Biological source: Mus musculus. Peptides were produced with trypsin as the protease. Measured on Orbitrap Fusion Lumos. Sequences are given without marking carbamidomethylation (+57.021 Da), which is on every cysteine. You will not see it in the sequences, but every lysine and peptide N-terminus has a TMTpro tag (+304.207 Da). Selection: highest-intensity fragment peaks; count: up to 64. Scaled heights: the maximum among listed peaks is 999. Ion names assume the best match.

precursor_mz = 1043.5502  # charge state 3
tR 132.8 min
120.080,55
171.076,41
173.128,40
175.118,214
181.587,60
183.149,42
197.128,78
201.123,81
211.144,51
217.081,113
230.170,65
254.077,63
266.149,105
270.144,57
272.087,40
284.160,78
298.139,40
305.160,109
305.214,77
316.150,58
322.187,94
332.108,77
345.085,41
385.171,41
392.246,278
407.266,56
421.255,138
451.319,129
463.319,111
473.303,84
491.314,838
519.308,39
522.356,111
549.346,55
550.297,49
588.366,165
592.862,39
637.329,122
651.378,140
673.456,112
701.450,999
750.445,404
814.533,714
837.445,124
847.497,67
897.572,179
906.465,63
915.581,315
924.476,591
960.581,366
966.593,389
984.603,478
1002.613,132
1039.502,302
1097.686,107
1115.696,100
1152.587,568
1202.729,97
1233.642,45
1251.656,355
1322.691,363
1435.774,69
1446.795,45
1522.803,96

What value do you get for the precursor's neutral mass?
Computed: 3127.629 Da. Method: (m/z − 1.00728) × 3.

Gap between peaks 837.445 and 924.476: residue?
That is a gap of 87.031, so it matches serine (S) (residue mass 87.032).

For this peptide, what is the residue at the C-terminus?
R, that is, arginine.

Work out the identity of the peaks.
175.118,y1+ +R
322.187,y2+ +F
421.255,y3+ +V
550.297,y4+ +E
637.329,y5+ +S
837.445,y7+ +SL
924.476,y8+ +S
1039.502,y9+ +D
1152.587,y10+ +L
1251.656,y11+ +V
1322.691,y12+ +A
1435.774,y13+ +L
1522.803,y14+ +S
392.246,b1+ +S
491.314,b2+ +V
588.366,b3+ +P
701.450,b4+ +L
814.533,b5+ +L
915.581,b6+ +T
1002.613,b7+ +S
1115.696,b8+ +L
1202.729,b9+ +S
1446.795,b11+ +ED
305.160,y2-NH3+
906.465,y8-H2O+
1233.642,y11-H2O+
473.303,b2-H2O+
897.572,b6-H2O+
984.603,b7-H2O+
1097.686,b8-H2O+
463.319,a2+
673.456,a4+
173.128,internal-SL-CO
183.149,internal-PL-CO
197.128,internal-VP
201.123,internal-SL
211.144,internal-PL
217.081,internal-SE
298.139,internal-LDS-H2O
316.150,internal-LDS
332.108,internal-SED
120.080,imm(F)
305.214,whole tag

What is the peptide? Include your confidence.
SVPLLTSLSEDCSLAVLDSSLSEVFR (confidence 0.99)

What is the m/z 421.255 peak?
What appears at m/z 421.255 is y3+, namely the last 3 residues (VFR), charge 1+.

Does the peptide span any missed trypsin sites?
Zero missed sites.

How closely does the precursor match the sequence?
From the calculated m/z, 1043.5501, an error of +0.1 ppm follows.